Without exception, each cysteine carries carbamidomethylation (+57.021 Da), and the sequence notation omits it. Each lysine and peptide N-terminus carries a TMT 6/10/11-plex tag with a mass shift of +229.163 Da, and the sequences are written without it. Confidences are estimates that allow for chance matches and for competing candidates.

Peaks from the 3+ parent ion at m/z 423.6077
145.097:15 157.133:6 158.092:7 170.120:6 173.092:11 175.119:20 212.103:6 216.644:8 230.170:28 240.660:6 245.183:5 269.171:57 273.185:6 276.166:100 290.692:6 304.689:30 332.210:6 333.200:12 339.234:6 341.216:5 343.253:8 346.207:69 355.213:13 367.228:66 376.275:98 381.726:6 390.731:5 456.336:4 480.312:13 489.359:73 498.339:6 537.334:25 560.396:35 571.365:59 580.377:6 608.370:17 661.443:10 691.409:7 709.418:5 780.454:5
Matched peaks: y1 +K (376.275) | y2 +L (489.359) | y2++ (245.183) | y3 +A (560.396) | y4 +T (661.443) | b1 +H (367.228) | b2 +I (480.312) | b2++ (240.660) | b3 +G (537.334) | b3++ (269.171) | b4 +A (608.370) | b4++ (304.689) | b5 +T (709.418) | b5++ (355.213) | b6 +A (780.454) | b6++ (390.731) | b5-H2O (691.409) | b5-H2O++ (346.207) | b6-H2O++ (381.726) | a1 (339.234) | a4 (580.377) | int(AT-CO) (145.097) | int(AT) (173.092) | intact tag (230.170)
Ranked matches:
  HIGATALK (prob. 99%)
Molecular formula: C52[13C]8H103N13[15N]2O14; Calculated mass: 1267.8018 Da; Precursor error: -0.4 ppm; Intensity explained: 70%; Backbone bonds with an ion: 7 of 7; Source protein: ATP-dependent helicase (DQK91_13335, A0A6P1ZEV6); Residues: 93-100; Measured neutral mass: 1267.801 Da; Order not shown by the fragments: none

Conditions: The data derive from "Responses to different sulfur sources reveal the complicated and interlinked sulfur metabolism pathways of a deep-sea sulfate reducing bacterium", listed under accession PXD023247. Species sampled: Oceanidesulfovibrio marinus. Experimental condition: run type: fraction series; strain: CS1; material: cells. The enzyme used for digestion was trypsin. Spectra were recorded on Q Exactive Plus using HCD fragmentation.